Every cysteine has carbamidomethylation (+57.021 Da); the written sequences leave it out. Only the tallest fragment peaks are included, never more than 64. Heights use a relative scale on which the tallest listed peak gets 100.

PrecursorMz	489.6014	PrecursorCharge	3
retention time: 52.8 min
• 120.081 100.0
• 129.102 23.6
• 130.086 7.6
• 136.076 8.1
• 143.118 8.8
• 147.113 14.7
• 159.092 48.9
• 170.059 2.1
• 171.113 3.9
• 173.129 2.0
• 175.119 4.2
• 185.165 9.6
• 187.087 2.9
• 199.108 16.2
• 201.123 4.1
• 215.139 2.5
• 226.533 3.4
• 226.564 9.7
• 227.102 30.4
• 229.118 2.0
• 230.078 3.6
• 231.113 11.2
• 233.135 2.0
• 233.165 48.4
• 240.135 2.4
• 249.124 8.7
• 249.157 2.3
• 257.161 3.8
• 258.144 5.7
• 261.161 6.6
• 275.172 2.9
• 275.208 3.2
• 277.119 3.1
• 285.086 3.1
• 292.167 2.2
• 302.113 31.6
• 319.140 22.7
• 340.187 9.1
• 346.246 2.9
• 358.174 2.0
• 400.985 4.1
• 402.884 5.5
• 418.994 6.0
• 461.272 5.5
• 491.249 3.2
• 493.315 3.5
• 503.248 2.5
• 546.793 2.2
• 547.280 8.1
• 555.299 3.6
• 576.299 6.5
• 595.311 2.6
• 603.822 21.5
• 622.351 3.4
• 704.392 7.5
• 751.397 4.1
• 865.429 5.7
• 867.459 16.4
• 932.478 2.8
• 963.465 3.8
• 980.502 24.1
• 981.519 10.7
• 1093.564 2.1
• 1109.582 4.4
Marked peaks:
m/z 147.113: y1
m/z 275.172: y2
m/z 461.272: y4
m/z 576.299: y5
m/z 704.392: y6
m/z 867.459: y7
m/z 1109.582: y9
m/z 555.299: y9²⁺
m/z 603.822: y10²⁺
m/z 402.884: y10³⁺
m/z 261.161: b2
m/z 1093.564: b9
m/z 547.280: b9²⁺
m/z 129.102: y1-H2O
m/z 130.086: y1-NH3
m/z 257.161: y2-H2O
m/z 258.144: y2-NH3
m/z 595.311: y10-NH3²⁺
m/z 233.165: a2
m/z 199.108: int PE-CO
m/z 227.102: int PE
m/z 292.167: int YK
m/z 340.187: int LPE
m/z 503.248: int PEIY
m/z 120.081: immonium F
m/z 136.076: immonium Y
What it could be:
1) FLPEIYKDSVQK - near certain, 99%
Matched intensity: 57%
Organism: Fervidobacterium changbaicum
Measured neutral mass: 1465.782 Da

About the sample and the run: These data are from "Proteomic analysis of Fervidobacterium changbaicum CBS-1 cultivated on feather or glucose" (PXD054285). Organism: Fervidobacterium changbaicum. Sample details: strain: CBS-1; genome: CP026721. Digestion of the proteins employed trypsin. The mass spectrometer was Orbitrap Exploris 480.